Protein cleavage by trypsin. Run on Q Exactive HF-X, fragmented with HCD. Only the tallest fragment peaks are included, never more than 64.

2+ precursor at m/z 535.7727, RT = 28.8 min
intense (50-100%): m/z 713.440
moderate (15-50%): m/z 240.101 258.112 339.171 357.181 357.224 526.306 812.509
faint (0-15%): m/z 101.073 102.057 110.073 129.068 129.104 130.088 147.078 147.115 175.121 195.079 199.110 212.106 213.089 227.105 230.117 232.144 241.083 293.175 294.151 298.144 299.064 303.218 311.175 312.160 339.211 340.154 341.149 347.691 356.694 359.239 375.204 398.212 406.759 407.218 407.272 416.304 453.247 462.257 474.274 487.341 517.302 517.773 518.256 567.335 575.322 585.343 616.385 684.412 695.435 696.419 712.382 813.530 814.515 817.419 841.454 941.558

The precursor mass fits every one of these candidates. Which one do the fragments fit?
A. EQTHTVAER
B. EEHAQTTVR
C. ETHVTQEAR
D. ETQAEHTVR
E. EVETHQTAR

Best fit: A
Matched ions (b and y): 8 for A, 1 for B, 2 for C, 3 for D and 1 for E.

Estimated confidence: firm
Matched peaks: 101.073 Imm-Q, 102.057 a1, 110.073 Imm-H, 175.121 y1, 230.117 a2, 240.101 b2-18, 241.083 b2-17, 258.112 b2, 341.149 b3-18, 347.691 y6-18(2+), 356.694 y6(2+), 375.204 y3, 398.212 y7-18(2+), 407.218 y7(2+), 474.274 y4, 575.322 y5, 712.382 y6